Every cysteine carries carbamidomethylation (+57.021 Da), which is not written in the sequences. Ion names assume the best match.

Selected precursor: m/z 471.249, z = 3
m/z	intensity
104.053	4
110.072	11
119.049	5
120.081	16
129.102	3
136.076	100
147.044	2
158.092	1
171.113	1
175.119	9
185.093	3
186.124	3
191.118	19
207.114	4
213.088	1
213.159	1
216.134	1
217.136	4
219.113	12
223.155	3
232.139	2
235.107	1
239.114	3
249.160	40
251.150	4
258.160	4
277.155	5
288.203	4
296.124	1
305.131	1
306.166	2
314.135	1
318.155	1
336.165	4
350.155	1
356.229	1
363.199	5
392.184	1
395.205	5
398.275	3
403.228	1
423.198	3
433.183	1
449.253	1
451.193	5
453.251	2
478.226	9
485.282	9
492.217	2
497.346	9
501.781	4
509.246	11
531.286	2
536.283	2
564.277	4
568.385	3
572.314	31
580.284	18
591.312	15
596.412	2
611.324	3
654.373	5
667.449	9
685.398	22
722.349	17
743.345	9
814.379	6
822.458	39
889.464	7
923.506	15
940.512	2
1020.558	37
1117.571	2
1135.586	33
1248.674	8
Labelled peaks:
110.072 H immonium
136.076 Y immonium
158.092 y1-NH3
175.119 y1
185.093 internal SP
213.088 internal DP
223.155 internal HI-CO
239.114 internal TH
249.160 a2
251.150 internal HI
277.155 b2
296.124 internal DPT-H2O
314.135 internal DPT
318.155 internal PTH-H2O
336.165 internal PTH
392.184 b3
449.253 internal PTHI
451.193 internal DPTH
453.251 y8-H2O^2+
485.282 y4
501.781 y9-H2O^2+
536.283 internal PTHIS
572.314 y5
685.398 y6
822.458 y7
923.506 y8
1020.558 y9
1117.571 y10-H2O
1135.586 y10
1248.674 y11
Top hit: YIDPTHISPNVR
Confidence: 99%
Not ruled out: none
Elemental formula: C63H98N18O19
Intensity explained: 62%
Cleavages seen: 9 of 11
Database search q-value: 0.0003
Source protein: Propionyl-CoA carboxylase alpha chain, mitochondrial (NEMVEDRAFT_v1g171935, A7SLP5)
Measured neutral mass: 1410.725 Da
Order not shown by the fragments: P9-V11

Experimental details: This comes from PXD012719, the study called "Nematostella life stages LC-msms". The sample is from Nematostella vectensis. Proteins were digested with trypsin. Spectra were acquired on Q Exactive. Multiply charged fragments may be listed at their singly charged m/z, since the data were charge-deconvoluted.